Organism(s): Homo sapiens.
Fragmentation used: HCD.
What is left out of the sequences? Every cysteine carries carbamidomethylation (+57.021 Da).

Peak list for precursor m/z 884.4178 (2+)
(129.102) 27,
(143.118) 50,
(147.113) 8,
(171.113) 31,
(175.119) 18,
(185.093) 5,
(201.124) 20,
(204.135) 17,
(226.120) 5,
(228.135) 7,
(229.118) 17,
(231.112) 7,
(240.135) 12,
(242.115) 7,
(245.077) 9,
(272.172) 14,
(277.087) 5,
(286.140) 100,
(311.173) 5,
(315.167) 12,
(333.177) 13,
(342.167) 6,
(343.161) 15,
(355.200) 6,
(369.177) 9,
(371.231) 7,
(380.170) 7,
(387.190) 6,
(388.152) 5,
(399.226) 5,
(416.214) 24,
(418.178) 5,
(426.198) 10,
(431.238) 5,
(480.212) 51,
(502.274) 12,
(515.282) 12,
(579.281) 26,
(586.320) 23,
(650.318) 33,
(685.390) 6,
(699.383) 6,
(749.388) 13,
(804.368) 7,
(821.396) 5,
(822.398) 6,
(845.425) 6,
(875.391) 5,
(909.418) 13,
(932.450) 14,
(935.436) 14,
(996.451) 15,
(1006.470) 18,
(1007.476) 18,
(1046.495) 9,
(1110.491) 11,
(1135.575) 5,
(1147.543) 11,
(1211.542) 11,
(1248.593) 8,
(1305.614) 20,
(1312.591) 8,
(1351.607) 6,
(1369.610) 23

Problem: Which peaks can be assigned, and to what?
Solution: 129.102 is y1-H2O | 143.118 is a2 | 147.113 is y1 | 171.113 is b2 | 201.124 is internal ID-CO | 204.135 is y2 | 229.118 is internal ID | 277.087 is internal M[Oxidation]E | 286.140 is b3 | 315.167 is y3-H2O | 333.177 is y3 | 371.231 is a4 | 387.190 is internal DLGT | 399.226 is b4 | 416.214 is y4-CH4SO | 418.178 is internal SCVA | 480.212 is y4 | 515.282 is y5-CH4SO | 579.281 is y5 | 586.320 is y6-CH4SO | 650.318 is y6 | 685.390 is y7-CH4SO | 749.388 is y7 | 845.425 is y8-CH4SO | 909.418 is y8 | 932.450 is y9-CH4SO | 996.451 is y9 | 1046.495 is y10-CH4SO | 1110.491 is y10 | 1147.543 is y11-CH4SO | 1211.542 is y11 | 1248.593 is y12-CH4SO | 1305.614 is y13-CH4SO | 1312.591 is y12 | 1351.607 is y13-H2O | 1369.610 is y13

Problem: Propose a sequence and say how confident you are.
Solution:
* GIDLGTTNSCVAVM[Oxidation]EGK (high, 99%)

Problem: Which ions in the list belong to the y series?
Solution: y1, y2, y3, y4, y5, y6, y7, y8, y9, y10, y11, y12 and y13.